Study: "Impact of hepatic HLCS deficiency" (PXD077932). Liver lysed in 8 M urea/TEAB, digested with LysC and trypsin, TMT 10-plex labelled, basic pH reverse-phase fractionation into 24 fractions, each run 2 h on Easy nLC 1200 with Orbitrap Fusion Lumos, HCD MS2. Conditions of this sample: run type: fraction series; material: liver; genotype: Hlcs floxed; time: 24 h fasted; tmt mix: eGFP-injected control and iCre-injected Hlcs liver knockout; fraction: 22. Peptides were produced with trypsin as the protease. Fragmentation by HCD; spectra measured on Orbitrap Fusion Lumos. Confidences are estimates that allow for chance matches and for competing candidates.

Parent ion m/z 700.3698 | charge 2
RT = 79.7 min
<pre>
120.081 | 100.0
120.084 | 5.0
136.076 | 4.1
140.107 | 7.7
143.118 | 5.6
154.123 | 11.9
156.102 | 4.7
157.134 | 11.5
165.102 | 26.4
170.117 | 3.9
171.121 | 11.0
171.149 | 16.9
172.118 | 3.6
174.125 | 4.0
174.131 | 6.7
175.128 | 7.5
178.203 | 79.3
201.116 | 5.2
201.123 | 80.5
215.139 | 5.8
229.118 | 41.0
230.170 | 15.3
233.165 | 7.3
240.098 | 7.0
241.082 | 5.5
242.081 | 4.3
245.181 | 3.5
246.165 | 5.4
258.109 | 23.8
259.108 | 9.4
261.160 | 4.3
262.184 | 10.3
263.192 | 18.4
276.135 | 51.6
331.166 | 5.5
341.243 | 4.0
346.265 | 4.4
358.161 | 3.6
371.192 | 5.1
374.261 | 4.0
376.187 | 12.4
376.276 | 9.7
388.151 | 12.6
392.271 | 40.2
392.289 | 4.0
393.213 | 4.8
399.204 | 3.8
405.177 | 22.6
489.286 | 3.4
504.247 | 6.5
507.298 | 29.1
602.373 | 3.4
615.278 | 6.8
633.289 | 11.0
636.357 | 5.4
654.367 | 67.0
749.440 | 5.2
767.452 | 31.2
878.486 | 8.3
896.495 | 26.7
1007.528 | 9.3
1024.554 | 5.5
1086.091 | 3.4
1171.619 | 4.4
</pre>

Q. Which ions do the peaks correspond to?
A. y1 +K[+229.1629] = 376.276; y3 +YD = 654.367; y4 +I = 767.452; y5 +E = 896.495; y6 +Q = 1024.554; y7 +F = 1171.619; b2 +DI = 229.118; b3 +F = 376.187; b4 +Q = 504.247; b5 +E = 633.289; y3-H2O = 636.357; y4-H2O = 749.440; y5-H2O = 878.486; y6-NH3 = 1007.528; b5-H2O = 615.278; a2 = 201.123; internal IF-CO = 233.165; internal QE-H2O = 240.098; internal QE = 258.109; internal IF = 261.160; internal FQ = 276.135; internal QEI = 371.192; internal FQE = 405.177; imm F = 120.081; imm Y = 136.076; whole tag = 230.170

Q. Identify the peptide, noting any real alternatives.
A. DIFQEIYDK[+229.1629]
ID confidence: almost certain, 99%
Not ruled out: none

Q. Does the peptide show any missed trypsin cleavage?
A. The peptide contains none.

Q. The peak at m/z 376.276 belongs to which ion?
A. m/z 376.276 represents y1, namely the last residue (K), charge 1+.